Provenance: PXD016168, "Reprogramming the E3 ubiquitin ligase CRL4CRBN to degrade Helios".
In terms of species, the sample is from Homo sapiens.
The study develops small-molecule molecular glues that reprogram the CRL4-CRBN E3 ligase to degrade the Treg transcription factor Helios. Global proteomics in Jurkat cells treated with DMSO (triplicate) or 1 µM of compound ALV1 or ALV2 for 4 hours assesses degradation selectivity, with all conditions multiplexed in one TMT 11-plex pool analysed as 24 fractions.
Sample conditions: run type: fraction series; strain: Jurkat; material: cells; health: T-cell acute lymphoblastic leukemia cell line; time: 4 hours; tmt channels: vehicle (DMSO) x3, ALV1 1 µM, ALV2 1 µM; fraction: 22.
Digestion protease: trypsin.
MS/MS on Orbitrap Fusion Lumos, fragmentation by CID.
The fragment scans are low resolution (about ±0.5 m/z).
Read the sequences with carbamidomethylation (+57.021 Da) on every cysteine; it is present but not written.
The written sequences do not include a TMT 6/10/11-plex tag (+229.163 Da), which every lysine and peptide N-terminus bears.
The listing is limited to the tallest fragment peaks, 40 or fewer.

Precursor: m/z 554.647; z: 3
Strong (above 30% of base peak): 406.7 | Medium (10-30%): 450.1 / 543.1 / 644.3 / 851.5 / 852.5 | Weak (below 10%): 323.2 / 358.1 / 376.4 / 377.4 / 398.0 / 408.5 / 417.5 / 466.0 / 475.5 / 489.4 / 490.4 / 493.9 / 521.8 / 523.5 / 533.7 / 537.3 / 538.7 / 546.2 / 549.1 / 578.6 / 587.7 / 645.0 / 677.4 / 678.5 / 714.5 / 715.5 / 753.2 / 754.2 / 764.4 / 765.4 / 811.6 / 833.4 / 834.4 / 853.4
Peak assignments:
376.4: y1
377.4: y1 isotope
406.7: y5 2+
450.1: y6 2+
489.4: y2
644.3: b10 2+
714.5: y4
764.4: b5
811.6: y5
833.4: b6-H2O
851.5: b6
Call: ENGFSSPPQIK
ID confidence: 99%
Next best: none in contention
PTMs: only the fixed ones
Matched intensity: 63%
Bond coverage: 5 of 10
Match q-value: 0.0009
Protein: DNA topoisomerase 1 (TOP1, P11387)
Protein's organism: Homo sapiens
Measured neutral mass: 1660.919 Da